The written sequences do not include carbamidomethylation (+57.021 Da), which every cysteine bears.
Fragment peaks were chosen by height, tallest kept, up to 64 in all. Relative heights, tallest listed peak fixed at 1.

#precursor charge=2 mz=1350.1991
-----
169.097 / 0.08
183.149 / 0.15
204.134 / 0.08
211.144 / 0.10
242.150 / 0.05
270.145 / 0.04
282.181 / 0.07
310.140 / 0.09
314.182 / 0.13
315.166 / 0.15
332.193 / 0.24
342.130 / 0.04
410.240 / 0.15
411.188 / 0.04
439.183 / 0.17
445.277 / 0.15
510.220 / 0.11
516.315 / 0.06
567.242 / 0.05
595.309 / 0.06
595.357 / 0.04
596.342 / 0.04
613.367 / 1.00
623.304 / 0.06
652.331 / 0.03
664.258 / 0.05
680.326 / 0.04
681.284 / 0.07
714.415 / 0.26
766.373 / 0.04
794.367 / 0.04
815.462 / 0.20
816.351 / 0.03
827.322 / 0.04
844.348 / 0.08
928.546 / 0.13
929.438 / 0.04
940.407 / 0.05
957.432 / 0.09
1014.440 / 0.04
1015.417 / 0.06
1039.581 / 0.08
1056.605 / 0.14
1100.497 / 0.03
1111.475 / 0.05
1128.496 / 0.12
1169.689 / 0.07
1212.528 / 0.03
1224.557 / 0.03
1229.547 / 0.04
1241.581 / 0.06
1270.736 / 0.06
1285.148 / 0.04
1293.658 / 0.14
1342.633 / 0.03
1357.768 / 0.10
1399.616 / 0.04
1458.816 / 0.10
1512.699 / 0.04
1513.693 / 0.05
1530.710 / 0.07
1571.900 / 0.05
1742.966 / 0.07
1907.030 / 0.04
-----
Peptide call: LPPDEAGNYGNLTSTIQLTTPAIQGK [99%]
Chemical formula: C118H191N31O41 | Error: +0.8 ppm | Bonds covered: 20 of 25 | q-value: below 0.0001
Fragment annotation: 613.367 (y6), 714.415 (y7), 332.193 (y3), 815.462 (y8), 439.183 (internal PPDE), 315.166 (y3-NH3), 183.149 (a2), 445.277 (y4), 410.240 (internal PAIQ), 1056.605 (y10), 1293.658 (y25++), 928.546 (y9), 314.182 (y3-H2O), 1128.496 (b11), 510.220 (internal PPDEA), 1458.816 (y14), 211.144 (b2), 1357.768 (y13), 310.140 (internal PPD), 957.432 (b9), 169.097 (internal PA), 204.134 (y2), 1039.581 (y10-NH3), 1742.966 (y17), 1530.710 (b15), 1169.689 (y11), 282.181 (internal PAI), 623.304 (b6), 1270.736 (y12), 595.309 (a6), 1241.581 (b12), 516.315 (y5), 1111.475 (b11-NH3), 1571.900 (y15), 567.242 (internal PPDEAG), 1513.693 (b15-NH3), 242.150 (internal IQ), 940.407 (b9-NH3), 929.438 (a9), 596.342 (y6-NH3), 342.130 (internal PDE), 270.145 (internal TPA), 794.367 (b8), 1512.699 (b15-H2O), 680.326 (b7), 766.373 (a8), 1285.148 (y25-NH3++), 652.331 (a7), 1100.497 (a11), 1342.633 (b13), 1224.557 (b12-NH3)

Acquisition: Organism(s): Flavobacterium johnsoniae UW101. Sample details: strain: UW101; extract: SDS-PAGE gel bands, trypsin digest. Proteins were subjected to digestion with trypsin. Instrument used: Orbitrap Fusion Lumos.